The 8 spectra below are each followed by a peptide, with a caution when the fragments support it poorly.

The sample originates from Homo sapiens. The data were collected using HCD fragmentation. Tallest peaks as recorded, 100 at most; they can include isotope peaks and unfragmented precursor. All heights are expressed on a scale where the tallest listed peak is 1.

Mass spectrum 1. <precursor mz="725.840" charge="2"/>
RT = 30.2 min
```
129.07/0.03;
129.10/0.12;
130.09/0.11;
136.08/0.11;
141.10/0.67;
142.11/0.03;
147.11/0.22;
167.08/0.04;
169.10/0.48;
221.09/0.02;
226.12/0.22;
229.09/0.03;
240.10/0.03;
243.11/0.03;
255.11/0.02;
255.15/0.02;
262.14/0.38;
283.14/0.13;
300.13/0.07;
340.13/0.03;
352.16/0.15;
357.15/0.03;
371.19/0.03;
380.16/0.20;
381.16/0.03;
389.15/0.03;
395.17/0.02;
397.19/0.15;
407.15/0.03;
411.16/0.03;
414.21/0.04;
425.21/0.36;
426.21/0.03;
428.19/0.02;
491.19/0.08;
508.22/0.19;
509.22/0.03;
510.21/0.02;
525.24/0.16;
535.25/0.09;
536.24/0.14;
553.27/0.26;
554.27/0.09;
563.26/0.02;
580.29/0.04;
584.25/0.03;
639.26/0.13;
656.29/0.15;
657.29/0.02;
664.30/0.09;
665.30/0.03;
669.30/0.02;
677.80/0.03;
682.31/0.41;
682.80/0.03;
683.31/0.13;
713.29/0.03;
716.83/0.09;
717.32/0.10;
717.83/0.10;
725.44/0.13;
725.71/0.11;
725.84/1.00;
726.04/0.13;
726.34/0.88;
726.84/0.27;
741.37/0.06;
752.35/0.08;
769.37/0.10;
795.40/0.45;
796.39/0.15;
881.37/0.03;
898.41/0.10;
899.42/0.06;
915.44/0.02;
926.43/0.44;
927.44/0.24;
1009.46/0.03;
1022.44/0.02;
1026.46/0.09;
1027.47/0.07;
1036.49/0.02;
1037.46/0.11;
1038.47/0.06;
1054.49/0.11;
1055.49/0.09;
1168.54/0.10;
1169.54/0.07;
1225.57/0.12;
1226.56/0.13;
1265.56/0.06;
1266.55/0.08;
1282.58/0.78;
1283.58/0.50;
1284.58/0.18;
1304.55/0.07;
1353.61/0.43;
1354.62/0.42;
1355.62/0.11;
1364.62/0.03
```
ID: PAGGNQMLEQYDK (99%)
Intensity explained: 87%
Cleavages seen: 12 of 12
Observed mass: 1449.665 Da
Peaks accounted for: 725.84 -> prec²⁺, 726.34 -> prec²⁺ iso1, 1282.58 -> y11, 141.10 -> a2, 1283.58 -> y11 iso1, 169.10 -> b2, 795.40 -> y6, 926.43 -> y7, 1353.61 -> y12, 1354.62 -> y12 iso1, 682.31 -> y5, 262.14 -> y2, 425.21 -> y3, 726.84 -> prec²⁺ iso2, 553.27 -> y4, 927.44 -> y7 iso1, 147.11 -> y1, 226.12 -> b3, 380.16 -> b5-NH3, 508.22 -> b6-NH3, 1284.58 -> y11 iso2, 525.24 -> b6, 397.19 -> b5, 656.29 -> b7, 536.24 -> y4-NH3, 639.26 -> b7-NH3, 683.31 -> y5 iso1, 283.14 -> b4, 129.10 -> y1-H2O, 136.08 -> imm Y, 1037.46 -> y8-NH3, 1355.62 -> y12 iso2, 1054.49 -> y8, 130.09 -> y1-NH3, 898.41 -> b9, 717.32 -> prec-NH3²⁺, 717.83 -> prec-NH3²⁺ iso1, 769.37 -> b8, 1168.54 -> y9, 1055.49 -> y8 iso1, 664.30 -> y5-H2O, 1026.46 -> b10, 535.25 -> y4-H2O, 554.27 -> y4 iso1, 716.83 -> prec-H2O²⁺, 752.35 -> b8-NH3, 1169.54 -> y9 iso1, 300.13 -> int(GNQ), 1027.47 -> b10 iso1, 899.42 -> b9 iso1, 1265.56 -> y11-NH3, 1038.47 -> y8-NH3 iso1, 741.37 -> a8, 129.07 -> int(AG), 142.11 -> a2 iso1, 509.22 -> b6-NH3 iso1, 371.19 -> int(LEQ), 426.21 -> y3 iso1, 665.30 -> y5-H2O iso1, 357.15 -> int(GGNQ), 229.09 -> int(GGN), 243.11 -> int(NQ), 1036.49 -> y8-H2O, 255.15 -> a4, 657.29 -> b7 iso1

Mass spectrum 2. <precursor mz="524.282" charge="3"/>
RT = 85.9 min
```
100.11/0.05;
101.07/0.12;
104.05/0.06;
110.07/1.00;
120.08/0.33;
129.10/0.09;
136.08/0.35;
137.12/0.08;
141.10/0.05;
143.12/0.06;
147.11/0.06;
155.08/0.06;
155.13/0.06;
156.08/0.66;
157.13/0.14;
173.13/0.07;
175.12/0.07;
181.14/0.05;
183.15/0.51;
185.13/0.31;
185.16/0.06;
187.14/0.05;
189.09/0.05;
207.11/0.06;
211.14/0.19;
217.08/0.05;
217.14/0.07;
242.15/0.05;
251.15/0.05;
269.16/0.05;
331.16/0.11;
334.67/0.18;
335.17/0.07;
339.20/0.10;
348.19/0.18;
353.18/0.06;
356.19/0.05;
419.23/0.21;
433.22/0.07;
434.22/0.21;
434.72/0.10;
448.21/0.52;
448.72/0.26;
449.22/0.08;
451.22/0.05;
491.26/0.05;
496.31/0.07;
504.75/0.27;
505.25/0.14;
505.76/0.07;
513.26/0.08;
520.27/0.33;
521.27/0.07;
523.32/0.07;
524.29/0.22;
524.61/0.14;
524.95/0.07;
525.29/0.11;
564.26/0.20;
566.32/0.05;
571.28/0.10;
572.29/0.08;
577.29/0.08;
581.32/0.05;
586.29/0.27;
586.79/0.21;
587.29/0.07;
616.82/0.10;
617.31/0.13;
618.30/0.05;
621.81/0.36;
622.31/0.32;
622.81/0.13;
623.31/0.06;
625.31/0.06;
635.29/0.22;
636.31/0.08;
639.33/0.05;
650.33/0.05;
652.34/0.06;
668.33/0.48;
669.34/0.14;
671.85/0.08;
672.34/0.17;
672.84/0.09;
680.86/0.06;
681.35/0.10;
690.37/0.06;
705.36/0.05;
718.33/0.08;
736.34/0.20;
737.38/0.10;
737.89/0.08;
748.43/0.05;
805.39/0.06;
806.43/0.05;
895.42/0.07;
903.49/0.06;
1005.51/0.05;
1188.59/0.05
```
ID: PLQNLSLHPGSSALH (99%)
Intensity explained: 34%
Cleavages seen: 8 of 14
Observed mass: 1569.824 Da
Peaks accounted for: 110.07 -> imm H, 156.08 -> y1, 183.15 -> a2, 668.33 -> y7, 211.14 -> b2, 334.67 -> y7²⁺, 672.34 -> y13-NH3²⁺, 669.34 -> y7 iso1, 101.07 -> imm Q, 339.20 -> b3, 616.82 -> y12²⁺, 571.28 -> y6, 681.35 -> y13²⁺ iso1, 672.84 -> y13-NH3²⁺ iso1, 513.26 -> int(PGSSAL), 671.85 -> y13-H2O²⁺, 335.17 -> y7²⁺ iso1, 680.86 -> y13²⁺, 903.49 -> b8, 805.39 -> y8, 269.16 -> y2, 566.32 -> b5, 356.19 -> int(LQN), 748.43 -> b7-H2O, 1005.51 -> y10, 650.33 -> y7-H2O, 251.15 -> y2-H2O

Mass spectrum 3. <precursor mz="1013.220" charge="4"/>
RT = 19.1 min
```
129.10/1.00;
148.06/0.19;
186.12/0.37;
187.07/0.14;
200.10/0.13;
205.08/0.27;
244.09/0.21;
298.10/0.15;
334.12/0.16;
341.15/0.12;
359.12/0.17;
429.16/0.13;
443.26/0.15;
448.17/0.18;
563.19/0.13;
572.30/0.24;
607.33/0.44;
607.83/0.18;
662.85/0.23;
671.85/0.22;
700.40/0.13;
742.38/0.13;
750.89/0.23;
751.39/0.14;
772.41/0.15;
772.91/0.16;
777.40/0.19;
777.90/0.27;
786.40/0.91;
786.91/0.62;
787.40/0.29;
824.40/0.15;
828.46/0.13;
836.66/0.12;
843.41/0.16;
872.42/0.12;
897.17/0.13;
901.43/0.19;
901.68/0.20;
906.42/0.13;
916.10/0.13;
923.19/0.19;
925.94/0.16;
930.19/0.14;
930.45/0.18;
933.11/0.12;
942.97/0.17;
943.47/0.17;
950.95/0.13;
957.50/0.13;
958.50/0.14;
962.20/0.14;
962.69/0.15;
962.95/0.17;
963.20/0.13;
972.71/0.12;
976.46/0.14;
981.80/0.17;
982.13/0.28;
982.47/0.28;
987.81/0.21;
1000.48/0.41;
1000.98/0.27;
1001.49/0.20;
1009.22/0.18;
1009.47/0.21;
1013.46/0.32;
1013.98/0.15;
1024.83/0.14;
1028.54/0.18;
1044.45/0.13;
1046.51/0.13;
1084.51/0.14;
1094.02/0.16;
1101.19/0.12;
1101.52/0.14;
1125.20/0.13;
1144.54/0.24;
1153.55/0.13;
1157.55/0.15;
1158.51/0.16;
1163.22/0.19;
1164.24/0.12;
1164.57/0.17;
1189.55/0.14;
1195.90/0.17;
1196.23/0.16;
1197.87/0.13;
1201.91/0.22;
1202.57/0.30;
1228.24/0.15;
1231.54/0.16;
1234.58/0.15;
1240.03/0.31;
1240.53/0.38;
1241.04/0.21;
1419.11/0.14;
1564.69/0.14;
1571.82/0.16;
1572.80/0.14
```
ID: GKKEEKQEAGKEGTAPSEN(deam)GETKAEEAQKTESVDNEGE (95%)
Intensity explained: 53%
Cleavages seen: 21 of 37
Observed mass: 4048.851 Da
Peaks accounted for: 786.40 -> b15²⁺, 786.91 -> b15²⁺ iso1, 607.33 -> b11²⁺, 1000.48 -> b19²⁺, 1240.53 -> y23²⁺ iso1, 186.12 -> b2, 1240.03 -> y23²⁺, 787.40 -> b15²⁺ iso2, 982.47 -> b28³⁺ iso2, 982.13 -> b28³⁺ iso1, 777.90 -> b15-NH3²⁺, 205.08 -> y2, 1000.98 -> b19²⁺ iso1, 572.30 -> b5, 662.85 -> b12-H2O²⁺, 750.89 -> b14²⁺, 671.85 -> b12²⁺, 244.09 -> int(NE), 1241.04 -> y23²⁺ iso2, 1001.49 -> b19²⁺ iso2, 777.40 -> b15-H2O²⁺, 148.06 -> y1, 1163.22 -> b33³⁺, 448.17 -> y4, 607.83 -> b11²⁺ iso1, 1028.54 -> b9, 981.80 -> b28³⁺, 943.47 -> b18²⁺ iso1, 359.12 -> int(DNE), 942.97 -> b18²⁺, 334.12 -> y3, 443.26 -> b4, 1101.52 -> b31³⁺ iso1, 1419.11 -> y27²⁺, 1084.51 -> b21-H2O²⁺, 958.50 -> b8 iso1, 187.07 -> y2-H2O, 751.39 -> b14²⁺ iso1, 957.50 -> b8, 429.16 -> int(PSEN(deam)), 700.40 -> b6, 828.46 -> b7, 563.19 -> y5, 200.10 -> int(AQ), 1101.19 -> b31³⁺, 872.42 -> b25³⁺

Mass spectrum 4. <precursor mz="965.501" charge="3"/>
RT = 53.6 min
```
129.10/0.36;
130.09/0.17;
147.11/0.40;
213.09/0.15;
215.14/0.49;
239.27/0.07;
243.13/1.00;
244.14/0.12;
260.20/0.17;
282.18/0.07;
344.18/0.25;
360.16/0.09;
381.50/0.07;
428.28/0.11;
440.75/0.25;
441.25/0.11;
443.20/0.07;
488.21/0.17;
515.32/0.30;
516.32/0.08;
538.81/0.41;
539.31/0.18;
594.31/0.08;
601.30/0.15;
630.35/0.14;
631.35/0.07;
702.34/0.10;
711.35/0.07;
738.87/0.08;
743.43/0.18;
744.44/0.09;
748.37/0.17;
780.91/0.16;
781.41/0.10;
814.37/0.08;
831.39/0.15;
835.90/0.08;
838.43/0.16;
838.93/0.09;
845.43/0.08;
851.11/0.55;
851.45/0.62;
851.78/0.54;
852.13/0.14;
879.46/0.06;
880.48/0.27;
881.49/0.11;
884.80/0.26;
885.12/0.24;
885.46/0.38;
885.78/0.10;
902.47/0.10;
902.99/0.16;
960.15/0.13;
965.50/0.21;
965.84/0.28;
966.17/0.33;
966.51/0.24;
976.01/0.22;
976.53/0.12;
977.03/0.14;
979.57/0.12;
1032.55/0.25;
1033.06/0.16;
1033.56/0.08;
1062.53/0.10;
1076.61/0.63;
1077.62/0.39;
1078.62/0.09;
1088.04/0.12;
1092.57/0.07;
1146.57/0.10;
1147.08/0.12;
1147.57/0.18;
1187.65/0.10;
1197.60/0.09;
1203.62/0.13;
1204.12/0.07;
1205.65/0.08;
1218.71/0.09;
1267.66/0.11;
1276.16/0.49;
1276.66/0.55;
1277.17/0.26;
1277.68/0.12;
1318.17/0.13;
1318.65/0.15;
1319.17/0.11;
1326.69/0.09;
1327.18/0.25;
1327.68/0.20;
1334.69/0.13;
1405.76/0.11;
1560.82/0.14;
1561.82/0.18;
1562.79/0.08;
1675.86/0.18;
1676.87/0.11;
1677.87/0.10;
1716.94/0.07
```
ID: LETPDFQLFKNGVAQ(deam)EPVHLDSPAIK (90%) or LETPDFQLFKN(deam)GVAQEPVHLDSPAIK (5%)
Localization is not certain.
Intensity explained: 79%
Cleavages seen: 17 of 25
Observed mass: 2893.481 Da
Peaks accounted for, assuming the first: 243.13 -> b2, 1076.61 -> y10, 851.45 -> y23³⁺ iso1, 851.11 -> y23³⁺, 1276.66 -> y23²⁺ iso1, 851.78 -> y23³⁺ iso2, 215.14 -> a2, 1276.16 -> y23²⁺, 538.81 -> y10²⁺, 147.11 -> y1, 1077.62 -> y10 iso1, 129.10 -> y1-H2O, 966.17 -> prec³⁺ iso2, 515.32 -> y5, 965.84 -> prec³⁺ iso1, 880.48 -> y8, 1277.17 -> y23²⁺ iso2, 884.80 -> y24³⁺, 440.75 -> y8²⁺, 344.18 -> b3, 1327.18 -> y24²⁺ iso1, 1032.55 -> y19²⁺, 966.51 -> prec³⁺ iso3, 976.01 -> y18²⁺, 965.50 -> prec³⁺, 1327.68 -> y24²⁺ iso2, 1561.82 -> y15, 743.43 -> y7, 1675.86 -> y16, 539.31 -> y10²⁺ iso1, 748.37 -> int(PDFQLF), 488.21 -> int(PDFQ), 260.20 -> y2, 130.09 -> y1-NH3, 780.91 -> b14²⁺, 838.43 -> y16²⁺, 1033.06 -> y19²⁺ iso1, 831.39 -> b7, 213.09 -> int(PD), 601.30 -> int(PDFQL), 630.35 -> y6, 1560.82 -> b14, 1334.69 -> y12, 1318.17 -> b24²⁺, 244.14 -> b2 iso1, 1277.68 -> y23²⁺ iso3, 1676.87 -> y16 iso1, 881.49 -> y8 iso1, 428.28 -> y4, 1267.66 -> y23-NH3²⁺, 902.47 -> y17²⁺, 1187.65 -> y11-H2O, 781.41 -> b14²⁺ iso1, 1677.87 -> y16 iso2, 1078.62 -> y10 iso2, 838.93 -> y16²⁺ iso1, 360.16 -> int(PDF), 1326.69 -> y24²⁺, 845.43 -> b15²⁺, 516.32 -> y5 iso1, 1033.56 -> y19²⁺ iso2, 814.37 -> b7-NH3, 1205.65 -> y11, 282.18 -> int(PAI), 631.35 -> y6 iso1

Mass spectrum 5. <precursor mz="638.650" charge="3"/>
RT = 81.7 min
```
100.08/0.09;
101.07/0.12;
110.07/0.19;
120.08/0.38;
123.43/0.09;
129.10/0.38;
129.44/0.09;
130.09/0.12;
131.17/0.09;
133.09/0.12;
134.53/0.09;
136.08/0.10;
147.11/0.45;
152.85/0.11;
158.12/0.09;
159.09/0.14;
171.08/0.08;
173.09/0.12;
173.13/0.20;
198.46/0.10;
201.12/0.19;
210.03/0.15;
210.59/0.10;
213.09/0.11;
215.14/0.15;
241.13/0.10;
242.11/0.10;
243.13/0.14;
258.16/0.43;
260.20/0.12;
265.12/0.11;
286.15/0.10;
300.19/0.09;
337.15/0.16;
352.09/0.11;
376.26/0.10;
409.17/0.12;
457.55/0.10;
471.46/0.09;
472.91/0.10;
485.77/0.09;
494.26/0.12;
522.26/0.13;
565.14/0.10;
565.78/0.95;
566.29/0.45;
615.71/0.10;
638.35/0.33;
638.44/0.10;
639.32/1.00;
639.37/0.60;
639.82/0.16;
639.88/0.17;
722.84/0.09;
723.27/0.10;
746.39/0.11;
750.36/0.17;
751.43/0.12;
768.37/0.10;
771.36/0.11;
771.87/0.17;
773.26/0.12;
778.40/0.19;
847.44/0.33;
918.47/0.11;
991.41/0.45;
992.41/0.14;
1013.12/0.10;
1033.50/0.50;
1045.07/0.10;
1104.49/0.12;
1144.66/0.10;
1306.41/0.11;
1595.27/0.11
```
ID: (ac)-SIHEKFPDATEDELLK (90%)
Intensity explained: 32%
Cleavages seen: 8 of 15
Observed mass: 1912.928 Da
Peaks accounted for: 565.78 -> y10²⁺, 1033.50 -> y9, 147.11 -> y1, 566.29 -> y10²⁺ iso1, 129.10 -> y1-H2O, 120.08 -> imm F, 847.44 -> y7, 110.07 -> imm H, 215.14 -> a2, 243.13 -> b2, 130.09 -> y1-NH3, 260.20 -> y2, 918.47 -> y8, 746.39 -> y6

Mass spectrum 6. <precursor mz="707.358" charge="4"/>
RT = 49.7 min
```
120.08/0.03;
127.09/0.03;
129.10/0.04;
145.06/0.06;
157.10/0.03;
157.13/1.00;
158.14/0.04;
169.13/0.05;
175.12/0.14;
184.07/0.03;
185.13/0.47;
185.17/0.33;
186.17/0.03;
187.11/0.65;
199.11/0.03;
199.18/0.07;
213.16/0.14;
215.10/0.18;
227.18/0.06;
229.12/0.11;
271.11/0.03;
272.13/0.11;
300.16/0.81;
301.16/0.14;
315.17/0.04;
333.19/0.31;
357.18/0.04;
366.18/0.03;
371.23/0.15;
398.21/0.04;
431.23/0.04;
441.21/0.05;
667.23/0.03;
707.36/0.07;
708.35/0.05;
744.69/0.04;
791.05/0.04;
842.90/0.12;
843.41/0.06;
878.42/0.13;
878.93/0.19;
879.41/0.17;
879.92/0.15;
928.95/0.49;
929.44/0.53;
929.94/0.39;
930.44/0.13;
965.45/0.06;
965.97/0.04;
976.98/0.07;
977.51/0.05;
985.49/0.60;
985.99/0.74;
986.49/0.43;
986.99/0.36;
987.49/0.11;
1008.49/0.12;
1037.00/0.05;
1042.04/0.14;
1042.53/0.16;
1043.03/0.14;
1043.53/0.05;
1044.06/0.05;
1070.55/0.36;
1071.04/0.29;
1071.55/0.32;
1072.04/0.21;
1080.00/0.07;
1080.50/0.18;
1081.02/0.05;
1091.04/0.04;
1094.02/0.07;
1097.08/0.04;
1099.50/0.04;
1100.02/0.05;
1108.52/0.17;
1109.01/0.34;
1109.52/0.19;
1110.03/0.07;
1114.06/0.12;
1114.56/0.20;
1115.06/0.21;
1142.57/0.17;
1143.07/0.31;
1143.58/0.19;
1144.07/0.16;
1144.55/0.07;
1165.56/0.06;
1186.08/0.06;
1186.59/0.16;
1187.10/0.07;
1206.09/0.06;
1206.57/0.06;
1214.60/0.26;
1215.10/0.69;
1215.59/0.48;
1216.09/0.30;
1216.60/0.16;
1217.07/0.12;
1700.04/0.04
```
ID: ALDVGSGSGILTAC(cam)FARM(ox)VGC(cam)TGKVIGI (90%)
Intensity explained: 53%
Cleavages seen: 12 of 27
Observed mass: 2825.403 Da
Peaks accounted for: 157.13 -> a2, 300.16 -> b3, 985.99 -> y18²⁺ iso1, 1215.10 -> y24²⁺ iso1, 985.49 -> y18²⁺, 928.95 -> y17²⁺, 185.13 -> b2, 986.49 -> y18²⁺ iso2, 1070.55 -> y20²⁺, 986.99 -> y18²⁺ iso3, 1143.07 -> y22²⁺ iso1, 1214.60 -> y24²⁺, 1115.06 -> y21²⁺ iso2, 1114.56 -> y21²⁺ iso1, 878.93 -> y16²⁺ iso1, 1143.58 -> y22²⁺ iso2, 1142.57 -> y22²⁺, 1042.53 -> y19²⁺ iso1, 1186.59 -> y23²⁺ iso1, 1144.07 -> y22²⁺ iso3, 301.16 -> b3 iso1, 1043.03 -> y19²⁺ iso2, 1042.04 -> y19²⁺, 878.42 -> y16²⁺, 1114.06 -> y21²⁺, 842.90 -> y15²⁺, 976.98 -> y18-NH3²⁺, 1187.10 -> y23²⁺ iso2, 843.41 -> y15²⁺ iso1, 1186.08 -> y23²⁺, 1206.09 -> y24-NH3²⁺, 1043.53 -> y19²⁺ iso3, 158.14 -> a2 iso1, 791.05 -> y23³⁺, 120.08 -> imm F

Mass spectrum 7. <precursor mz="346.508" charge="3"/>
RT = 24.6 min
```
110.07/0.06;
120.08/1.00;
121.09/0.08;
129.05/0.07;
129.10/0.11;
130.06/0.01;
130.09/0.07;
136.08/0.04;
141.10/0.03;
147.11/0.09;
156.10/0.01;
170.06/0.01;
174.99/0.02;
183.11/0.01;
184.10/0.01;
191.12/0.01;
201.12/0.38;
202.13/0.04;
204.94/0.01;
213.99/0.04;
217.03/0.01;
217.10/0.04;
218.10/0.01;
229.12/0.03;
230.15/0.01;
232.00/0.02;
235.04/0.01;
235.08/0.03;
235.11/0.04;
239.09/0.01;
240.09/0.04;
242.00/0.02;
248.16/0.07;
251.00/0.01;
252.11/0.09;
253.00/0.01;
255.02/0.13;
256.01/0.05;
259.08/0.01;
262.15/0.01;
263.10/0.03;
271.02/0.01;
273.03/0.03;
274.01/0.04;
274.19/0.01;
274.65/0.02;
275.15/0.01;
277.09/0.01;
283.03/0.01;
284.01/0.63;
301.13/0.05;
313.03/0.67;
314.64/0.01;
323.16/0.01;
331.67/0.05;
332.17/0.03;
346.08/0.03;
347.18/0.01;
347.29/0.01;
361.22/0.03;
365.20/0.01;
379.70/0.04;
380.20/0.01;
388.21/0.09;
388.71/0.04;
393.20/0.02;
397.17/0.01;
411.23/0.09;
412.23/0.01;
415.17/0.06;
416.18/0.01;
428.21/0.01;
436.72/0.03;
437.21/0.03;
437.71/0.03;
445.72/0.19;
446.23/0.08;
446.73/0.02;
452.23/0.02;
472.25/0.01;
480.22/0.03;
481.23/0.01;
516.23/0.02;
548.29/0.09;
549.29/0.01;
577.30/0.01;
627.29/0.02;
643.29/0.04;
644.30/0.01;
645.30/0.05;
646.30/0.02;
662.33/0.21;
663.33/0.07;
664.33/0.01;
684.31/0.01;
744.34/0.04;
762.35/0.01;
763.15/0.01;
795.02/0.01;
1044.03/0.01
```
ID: FDINHYTK (99%)
Intensity explained: 60%
Cleavages seen: 7 of 7
Observed mass: 1036.502 Da
Peaks accounted for: 120.08 -> imm F, 201.12 -> int(DI-CO), 662.33 -> y5, 445.72 -> y7²⁺, 129.10 -> y1-H2O, 388.21 -> y6²⁺, 548.29 -> y4, 411.23 -> y3, 147.11 -> y1, 252.11 -> int(NH), 446.23 -> y7²⁺ iso1, 121.09 -> imm F iso1, 248.16 -> y2, 663.33 -> y5 iso1, 130.09 -> y1-NH3, 415.17 -> int(NHY), 110.07 -> imm H, 331.67 -> y5²⁺, 645.30 -> y5-NH3, 301.13 -> int(HY), 379.70 -> y6-NH3²⁺, 235.11 -> a2, 388.71 -> y6²⁺ iso1, 202.13 -> int(DI-CO) iso1, 136.08 -> imm Y, 480.22 -> int(DINH), 229.12 -> int(DI), 332.17 -> y5²⁺ iso1, 437.21 -> y7-NH3²⁺, 437.71 -> y7-NH3²⁺ iso1, 263.10 -> b2, 436.72 -> y7-H2O²⁺, 627.29 -> b5, 274.65 -> y4²⁺, 646.30 -> y5-NH3 iso1, 446.73 -> y7²⁺ iso2, 516.23 -> int(NHYT), 323.16 -> y5-NH3²⁺, 230.15 -> y2-H2O, 481.23 -> int(DINH) iso1, 416.18 -> int(NHY) iso1, 380.20 -> y6-NH3²⁺ iso1, 412.23 -> y3 iso1, 664.33 -> y5 iso2, 549.29 -> y4 iso1, 275.15 -> y4²⁺ iso1, 365.20 -> int(INH)

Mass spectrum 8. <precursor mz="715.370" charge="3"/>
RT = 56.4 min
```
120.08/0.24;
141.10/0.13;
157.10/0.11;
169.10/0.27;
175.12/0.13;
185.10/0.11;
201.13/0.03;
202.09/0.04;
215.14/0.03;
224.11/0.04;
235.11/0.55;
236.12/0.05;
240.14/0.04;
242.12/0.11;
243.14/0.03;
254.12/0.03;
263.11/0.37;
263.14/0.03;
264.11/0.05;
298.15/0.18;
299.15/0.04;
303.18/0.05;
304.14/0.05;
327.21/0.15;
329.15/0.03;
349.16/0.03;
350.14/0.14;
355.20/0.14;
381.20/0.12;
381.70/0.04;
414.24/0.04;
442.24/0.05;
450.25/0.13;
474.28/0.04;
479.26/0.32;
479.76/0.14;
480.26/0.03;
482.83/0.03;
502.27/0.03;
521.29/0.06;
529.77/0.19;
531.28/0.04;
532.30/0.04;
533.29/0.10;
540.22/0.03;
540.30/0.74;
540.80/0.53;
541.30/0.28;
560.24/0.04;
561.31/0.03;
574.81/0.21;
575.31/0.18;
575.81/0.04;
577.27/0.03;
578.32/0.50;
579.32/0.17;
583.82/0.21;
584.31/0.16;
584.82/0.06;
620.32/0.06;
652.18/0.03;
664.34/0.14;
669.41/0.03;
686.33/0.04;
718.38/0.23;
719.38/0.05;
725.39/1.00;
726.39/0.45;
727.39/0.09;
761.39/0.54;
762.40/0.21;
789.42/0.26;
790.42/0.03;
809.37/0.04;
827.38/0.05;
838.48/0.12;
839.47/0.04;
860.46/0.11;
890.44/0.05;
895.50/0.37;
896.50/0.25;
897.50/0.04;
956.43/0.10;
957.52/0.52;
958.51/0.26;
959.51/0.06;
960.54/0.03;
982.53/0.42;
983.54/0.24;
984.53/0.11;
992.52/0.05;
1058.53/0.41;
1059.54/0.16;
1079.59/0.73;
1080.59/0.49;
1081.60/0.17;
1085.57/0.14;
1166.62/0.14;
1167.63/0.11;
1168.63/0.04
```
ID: WILM(ox)RDFSPSGIFGAFQR (45%) or another sequence or form (55%)
Observed mass: 2143.088 Da
Peaks accounted for: 982.53 -> y9, 983.54 -> y9 iso1, 450.25 -> y3, 984.53 -> y9 iso2, 531.28 -> y10-H2O²⁺